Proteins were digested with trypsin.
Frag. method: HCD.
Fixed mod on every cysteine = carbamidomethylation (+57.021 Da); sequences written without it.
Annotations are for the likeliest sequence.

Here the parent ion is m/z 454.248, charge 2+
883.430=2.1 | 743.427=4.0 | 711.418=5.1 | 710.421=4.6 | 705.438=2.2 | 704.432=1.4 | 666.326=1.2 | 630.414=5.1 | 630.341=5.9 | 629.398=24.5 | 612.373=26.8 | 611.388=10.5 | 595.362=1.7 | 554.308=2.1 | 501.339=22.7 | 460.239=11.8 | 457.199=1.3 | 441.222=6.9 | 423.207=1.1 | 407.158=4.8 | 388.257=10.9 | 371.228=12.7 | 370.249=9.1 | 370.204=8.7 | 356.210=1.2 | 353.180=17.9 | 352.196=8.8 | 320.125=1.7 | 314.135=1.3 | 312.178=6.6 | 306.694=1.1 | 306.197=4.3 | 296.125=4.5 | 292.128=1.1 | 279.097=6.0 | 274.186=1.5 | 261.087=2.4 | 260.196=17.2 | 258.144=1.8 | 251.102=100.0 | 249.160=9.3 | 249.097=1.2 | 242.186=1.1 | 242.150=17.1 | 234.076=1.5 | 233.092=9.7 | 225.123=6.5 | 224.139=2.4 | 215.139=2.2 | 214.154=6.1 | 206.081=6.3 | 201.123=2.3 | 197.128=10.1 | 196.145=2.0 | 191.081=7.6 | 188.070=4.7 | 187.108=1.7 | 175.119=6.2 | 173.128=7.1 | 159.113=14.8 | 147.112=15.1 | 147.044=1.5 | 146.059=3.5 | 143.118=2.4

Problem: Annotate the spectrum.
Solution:
y1 +K: 147.112
y2 +I: 260.196
y3 +Q: 388.257
y4 +I: 501.339
y5 +Q: 629.398
b2 +DY: 279.097
b3 +Q: 407.158
y2-H2O: 242.186
y3-NH3: 371.228
y5-NH3: 612.373
b2-H2O: 261.087
a2: 251.102
internal-QI-CO: 214.154
internal-QI: 242.150
internal-YQ: 292.128

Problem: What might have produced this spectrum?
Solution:
1. DYQIQIK (high)

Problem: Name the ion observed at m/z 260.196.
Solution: m/z 260.196 is identified as y2, representing the last 2 residues (IK), charge 1+.

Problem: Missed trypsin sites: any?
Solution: None present.